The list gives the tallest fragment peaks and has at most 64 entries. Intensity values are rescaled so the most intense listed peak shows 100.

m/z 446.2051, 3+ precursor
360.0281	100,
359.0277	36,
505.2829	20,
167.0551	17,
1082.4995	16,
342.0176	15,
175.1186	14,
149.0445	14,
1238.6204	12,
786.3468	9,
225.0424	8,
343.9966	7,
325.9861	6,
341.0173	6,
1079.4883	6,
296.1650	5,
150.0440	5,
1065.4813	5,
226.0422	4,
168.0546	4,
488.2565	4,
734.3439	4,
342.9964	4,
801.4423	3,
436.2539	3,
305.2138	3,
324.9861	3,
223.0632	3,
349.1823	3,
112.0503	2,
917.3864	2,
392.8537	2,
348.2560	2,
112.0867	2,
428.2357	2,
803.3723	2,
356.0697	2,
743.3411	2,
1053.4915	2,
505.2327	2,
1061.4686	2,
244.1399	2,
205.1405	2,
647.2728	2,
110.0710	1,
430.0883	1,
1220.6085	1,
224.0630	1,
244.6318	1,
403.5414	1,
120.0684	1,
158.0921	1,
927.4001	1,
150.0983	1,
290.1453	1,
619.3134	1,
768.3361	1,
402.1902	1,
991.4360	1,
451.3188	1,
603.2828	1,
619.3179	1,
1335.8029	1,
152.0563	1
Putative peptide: [+304.2071]-MS[+79.9663]GDSSGRR
Est. probability: 0.20
Alternatives: [+304.2071]-MSGDS[+79.9663]SGRR [0.10]; [+304.2071]-MSGDSS[+79.9663]GRR [0.10]; something unlisted [0.60]
These differ only in where the modification sits.
Observed mass: 1335.593 Da
Ions assigned under the best match:
360.0281	100 ?,
359.0277	36 ?,
505.2829	20 b2-H3PO4,
167.0551	17 ?,
1082.4995	16 ?,
342.0176	15 ?,
175.1186	14 y1,
149.0445	14 ?,
1238.6204	12 ?,
786.3468	9 ?,
225.0424	8 ?,
343.9966	7 ?,
325.9861	6 ?,
341.0173	6 ?,
1079.4883	6 ?,
296.1650	5 ?,
150.0440	5 ?,
1065.4813	5 ?,
226.0422	4 ?,
168.0546	4 ?,
488.2565	4 ?,
734.3439	4 y7,
342.9964	4 ?,
801.4423	3 ?,
436.2539	3 b1,
305.2138	3 whole tag,
324.9861	3 ?,
223.0632	3 ?,
349.1823	3 ?,
112.0503	2 ?,
917.3864	2 ?,
392.8537	2 ?,
348.2560	2 ?,
112.0867	2 Imm-R-NH3,
428.2357	2 ?,
803.3723	2 y8-H3PO4,
356.0697	2 ?,
743.3411	2 ?,
1053.4915	2 ?,
505.2327	2 ?,
1061.4686	2 ?,
244.1399	2 ?,
205.1405	2 ?,
647.2728	2 ?,
110.0710	1 ?,
430.0883	1 ?,
1220.6085	1 ?,
224.0630	1 ?,
244.6318	1 ?,
403.5414	1 ?,
120.0684	1 ?,
158.0921	1 y1-NH3,
927.4001	1 ?,
150.0983	1 ?,
290.1453	1 ?,
619.3134	1 ?,
768.3361	1 ?,
402.1902	1 y8-H3PO4^2,
991.4360	1 ?,
451.3188	1 ?,
603.2828	1 ?,
619.3179	1 ?,
1335.8029	1 ?,
152.0563	1 ?

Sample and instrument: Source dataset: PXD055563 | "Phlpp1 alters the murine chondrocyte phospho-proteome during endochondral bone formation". The sample under study is from Mus musculus. Recorded for this sample: material: chondrocytes; extract: phosphopeptide enriched (Fe-NTA); fraction: 01. Digestion enzyme: trypsin. Tandem mass spectra were obtained on Orbitrap Fusion Lumos.